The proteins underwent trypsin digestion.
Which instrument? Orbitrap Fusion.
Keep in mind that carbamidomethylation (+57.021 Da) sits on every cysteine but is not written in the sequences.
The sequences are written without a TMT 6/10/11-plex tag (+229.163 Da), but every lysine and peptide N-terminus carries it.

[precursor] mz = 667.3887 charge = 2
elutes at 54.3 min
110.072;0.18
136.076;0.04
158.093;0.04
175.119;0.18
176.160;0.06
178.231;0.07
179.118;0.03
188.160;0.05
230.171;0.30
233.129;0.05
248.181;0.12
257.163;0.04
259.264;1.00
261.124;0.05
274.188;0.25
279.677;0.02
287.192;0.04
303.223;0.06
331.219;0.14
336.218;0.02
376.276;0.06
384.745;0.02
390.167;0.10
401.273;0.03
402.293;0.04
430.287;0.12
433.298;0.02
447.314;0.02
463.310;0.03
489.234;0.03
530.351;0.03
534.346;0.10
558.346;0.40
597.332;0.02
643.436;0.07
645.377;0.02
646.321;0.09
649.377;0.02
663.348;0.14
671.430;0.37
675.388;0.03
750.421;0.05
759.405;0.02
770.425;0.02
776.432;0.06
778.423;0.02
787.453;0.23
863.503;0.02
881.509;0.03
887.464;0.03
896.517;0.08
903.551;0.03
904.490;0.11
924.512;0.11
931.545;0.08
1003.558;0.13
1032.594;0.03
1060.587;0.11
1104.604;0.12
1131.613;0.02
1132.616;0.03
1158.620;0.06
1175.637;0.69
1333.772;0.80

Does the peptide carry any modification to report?
No, there is none to report.

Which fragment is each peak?
y1 at 175.119, y2 at 274.188, y5 at 663.348, y6 at 776.432, y7 at 904.490, y8 at 1003.558, b1 at 331.219, b2 at 430.287, b3 at 558.346, b4 at 671.430, b6 at 931.545, b7 at 1060.587, y1-NH3 at 158.093, y2-NH3 at 257.163, y5-NH3 at 646.321, y6-NH3 at 759.405, y7-NH3 at 887.464, a1 at 303.223, a2 at 402.293, a3 at 530.351, a4 at 643.436, a6 at 903.551, a7 at 1032.594, p at 1333.772, int(PYE) at 390.167, int(PYEV) at 489.234, imm Y at 136.076, intact tag at 230.171

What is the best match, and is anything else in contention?
- TVQLPYEVR	0.99